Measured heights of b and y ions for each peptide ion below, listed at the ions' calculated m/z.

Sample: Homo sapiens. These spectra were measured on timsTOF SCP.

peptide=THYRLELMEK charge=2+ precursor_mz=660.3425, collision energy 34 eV
276.155 [1000] y2
402.177 [556] b3
407.196 [899] y3
520.280 [899] y4
558.278 [687] b4
649.323 [808] y5
671.362 [1000] b5
800.405 [798] b6
913.489 [667] b7
1081.571 [657] y8

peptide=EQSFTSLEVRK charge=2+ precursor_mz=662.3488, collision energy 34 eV
258.108 [893] b2
303.214 [924] y2
345.140 [450] b3
402.282 [649] y3
492.209 [69] b4
531.325 [374] y4
593.257 [397] b5
644.409 [466] y5
731.441 [878] y6
832.489 [1000] y7
979.557 [290] y8
1066.589 [366] y9

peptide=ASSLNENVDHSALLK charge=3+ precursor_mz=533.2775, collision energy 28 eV
260.197 [340] y2
373.281 [347] y3
441.756 [343] y8^2
444.318 [207] y4
498.777 [1000] y9^2
531.350 [354] y5
563.299 [37] y10^2
620.320 [376] y11^2
668.409 [170] y6
676.862 [768] y12^2
716.321 [155] b7
720.378 [491] y13^2
726.360 [125] b14^2
763.894 [668] y14^2
783.436 [236] y7
882.504 [358] y8
996.547 [236] y9
1125.590 [170] y10
1239.633 [159] y11

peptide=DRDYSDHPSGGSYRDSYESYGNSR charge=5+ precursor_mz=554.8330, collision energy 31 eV
272.135 [792] b2
376.194 [954] y3
433.215 [523] y4
596.279 [569] y5
683.311 [523] y6
752.285 [1000] b6
889.344 [315] b7

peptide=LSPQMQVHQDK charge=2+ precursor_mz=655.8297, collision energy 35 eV
390.198 [346] y3
527.257 [636] y4
557.275 [1000] b5
626.326 [224] y5
754.384 [636] y6
885.425 [935] y7
1013.483 [580] y8
1049.520 [953] b9
1110.536 [458] y9

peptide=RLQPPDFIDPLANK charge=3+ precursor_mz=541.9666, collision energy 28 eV
329.182 [1000] y6^2
332.193 [504] y3
445.277 [786] y4
495.304 [239] b4
541.785 [530] b9^2
542.330 [598] y5
657.357 [556] y6
707.383 [915] b6
770.441 [359] y7
854.452 [573] b7

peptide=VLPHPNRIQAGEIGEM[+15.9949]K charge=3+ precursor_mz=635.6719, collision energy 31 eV
310.213 [1000] b3
447.271 [192] b4
656.860 [231] b12^2
729.872 [669] y13^2
779.360 [654] y7
798.402 [600] y14^2
846.928 [623] y15^2
903.470 [723] y16^2
1091.540 [292] y10

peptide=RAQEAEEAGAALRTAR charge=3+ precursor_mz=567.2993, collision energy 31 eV
278.646 [680] b5^2
408.246 [749] y8^2
443.207 [769] b8^2
485.247 [721] b4
508.286 [599] y10^2
556.284 [82] b5
572.807 [551] y11^2
608.326 [640] y12^2
672.847 [578] y13^2
685.326 [571] b6
727.871 [884] b14^2
736.876 [925] y14^2
763.390 [762] b15^2
772.395 [1000] y15^2
814.369 [564] b7
815.485 [680] y8
885.406 [653] b8

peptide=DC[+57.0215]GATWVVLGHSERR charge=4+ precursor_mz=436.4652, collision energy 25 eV
331.220 [515] y2
333.086 [785] b3
371.191 [926] y6^2
404.123 [552] b4
427.733 [540] y7^2
460.263 [589] y3
477.267 [693] y8^2
505.171 [908] b5
526.802 [1000] y9^2
547.295 [1000] y4
670.365 [945] y11^2
691.250 [583] b6
741.375 [258] y6

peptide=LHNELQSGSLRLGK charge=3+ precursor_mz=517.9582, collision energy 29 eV
251.150 [190] b2
317.218 [1000] y3
365.193 [678] b3
365.732 [500] y7^2
409.248 [563] y8^2
440.220 [448] b8^2
473.277 [632] y9^2
473.319 [517] y4
494.236 [552] b4
529.819 [632] y10^2
586.404 [264] y5
607.320 [466] b5
618.328 [695] b11^2
651.362 [626] y12^2
673.436 [477] y6
703.381 [466] b13^2
719.892 [270] y13^2
730.457 [661] y7
735.378 [351] b6
817.489 [592] y8
879.432 [270] b8
945.548 [546] y9
1058.632 [144] y10

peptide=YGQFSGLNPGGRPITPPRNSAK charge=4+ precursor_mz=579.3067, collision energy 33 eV
218.150 [1000] y2
349.151 [527] b3
496.219 [376] b4
672.379 [576] y6
675.884 [576] y13^2
724.410 [643] y14^2
769.432 [473] y7
781.432 [727] y15^2
910.000 [582] y18^2

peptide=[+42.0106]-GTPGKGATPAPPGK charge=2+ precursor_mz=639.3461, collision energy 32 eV
301.187 [327] y3
398.240 [1000] y4
483.256 [308] b5
566.330 [558] y6
611.315 [276] b7
667.377 [622] y7
712.362 [244] b8
738.414 [564] y8
795.436 [744] y9
880.452 [429] b10
977.505 [705] b11

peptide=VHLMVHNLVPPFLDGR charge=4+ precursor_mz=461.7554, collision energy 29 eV
232.140 [239] y2
347.167 [789] y3
350.219 [542] b3
416.218 [1000] b7^2
460.251 [563] y4
472.760 [979] b8^2
522.295 [690] b9^2
580.328 [676] b5
607.320 [430] y5
704.373 [697] y6
717.386 [627] b6

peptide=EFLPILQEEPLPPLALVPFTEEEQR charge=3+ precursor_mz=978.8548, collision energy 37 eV
303.178 [135] y2
390.202 [594] b3
600.339 [414] b5
690.305 [301] y5
713.423 [579] b6
813.430 [180] y14^2
841.482 [684] b7
869.972 [1000] y15^2
1035.474 [759] y8